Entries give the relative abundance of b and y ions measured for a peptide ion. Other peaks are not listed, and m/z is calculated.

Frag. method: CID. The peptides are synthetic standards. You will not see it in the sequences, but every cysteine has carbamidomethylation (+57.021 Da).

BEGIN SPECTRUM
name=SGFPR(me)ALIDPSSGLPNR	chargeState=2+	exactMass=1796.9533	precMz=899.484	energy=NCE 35
#M/Z	Abundance	label
1412.75	2	b14
1239.67	2	y12
1168.63	1	y11
971.53	86	b9
942.46	2	y9
856.50	2	b8
827.44	100	y8
753.92	1	y14²⁺
END SPECTRUM

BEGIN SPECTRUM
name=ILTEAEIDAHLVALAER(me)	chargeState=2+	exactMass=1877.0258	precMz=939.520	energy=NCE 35
#M/Z	Abundance	label
1689.91	7	b16
1651.86	5	y15
1560.86	5	b15
1550.82	4	y14
1489.83	13	b14
1421.77	15	y13
1376.74	12	b13
1350.74	33	y12
1305.70	30	b12
1221.69	51	y11
1206.64	25	b11
1108.61	100	y10
1093.55	22	b10
993.58	46	y9
956.49	4	b9
922.55	58	y8
885.46	11	b8
882.98	10	y16²⁺
845.46	2	b16²⁺
826.44	41	y15²⁺
785.49	40	y7
780.94	2	b15²⁺
775.91	10	y14²⁺
770.43	6	b7
711.39	12	y13²⁺
675.87	5	y12²⁺
672.40	33	y6
657.35	12	b6
653.36	2	b12²⁺
611.35	4	y11²⁺
573.34	31	y5
554.81	3	y10²⁺
528.30	4	b5
502.30	11	y4
497.30	1	y9²⁺
457.27	1	b4
389.21	10	y3
318.18	2	y2
END SPECTRUM

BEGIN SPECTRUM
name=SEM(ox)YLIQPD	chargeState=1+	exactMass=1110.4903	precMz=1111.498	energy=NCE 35
#M/Z	Abundance	label
978.46	3	b8
895.42	1	y7
881.41	100	b7
753.35	62	b6
748.39	1	y6
640.26	24	b5
527.18	3	b4
359.16	2	y3
END SPECTRUM

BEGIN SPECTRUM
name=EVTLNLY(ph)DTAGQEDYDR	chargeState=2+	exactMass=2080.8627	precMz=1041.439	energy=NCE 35
#M/Z	Abundance	label
1907.76	3	b16
1792.73	2	b15
1752.71	5	y14
1639.63	21	y13
1629.67	4	b14
1525.58	21	y12
1514.64	5	b13
1412.50	56	y11
1385.60	14	b12
1257.54	5	b11
1200.52	17	b10
1169.47	43	y10
1129.48	9	b9
1054.44	21	y9
1028.43	13	b8
976.92	11	y16²⁺
953.40	39	y8
927.38	35	y15²⁺
913.41	18	b7
882.36	100	y7
876.86	33	y14²⁺
825.34	13	y6
820.32	5	y13²⁺
763.30	7	y12²⁺
706.75	2	y11²⁺
697.28	41	y5
670.38	6	b6
585.24	3	y10²⁺
568.24	17	y4
557.29	4	b5
527.73	2	y9²⁺
453.21	15	y3
443.25	2	b4
330.17	2	b3
290.15	2	y2
END SPECTRUM

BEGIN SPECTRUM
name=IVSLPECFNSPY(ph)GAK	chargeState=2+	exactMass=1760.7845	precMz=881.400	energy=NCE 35
#M/Z	Abundance	label
1615.69	3	b14
1549.64	8	y13
1462.61	3	y12
1349.52	100	y11
1252.47	2	y10
1147.55	4	b10
1123.43	8	y9
1060.51	4	b9
963.40	6	y8
946.47	2	b8
824.86	5	y14²⁺
816.33	7	y7
799.40	3	b7
775.32	36	y13²⁺
731.81	29	y12²⁺
702.29	10	y6
675.27	71	y11²⁺
639.37	2	b6
615.25	16	y5
518.20	1	y4
413.28	4	b4
408.67	1	y7²⁺
300.19	4	b3
END SPECTRUM